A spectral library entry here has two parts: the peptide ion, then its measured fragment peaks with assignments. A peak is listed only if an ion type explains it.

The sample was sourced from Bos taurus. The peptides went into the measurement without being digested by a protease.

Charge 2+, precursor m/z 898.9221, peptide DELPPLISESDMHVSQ
110.0710: 4 = imm. H | 217.0809: 2 = a2 | 234.1075: 2 = y2 | 245.0757: 9 = b2 | 308.1956: 3 = internal LPP |
358.1583: 2 = b3 | 421.2792: 3 = internal LPPL | 601.2733: 2 = y5 | 665.3465: 1 = b6 | 778.4315: 3 = b7 |
786.3076: 2 = y7-NH3 | 803.3309: 1 = y7 | 1019.4060: 10 = y9 | 1132.4834: 4 = y10 | 1245.5737: 1 = y11 |
1342.6235: 14 = y12 | 1421.6659: 4 = y13-H2O | 1439.6780: 100 = y13
Match confidence: 99%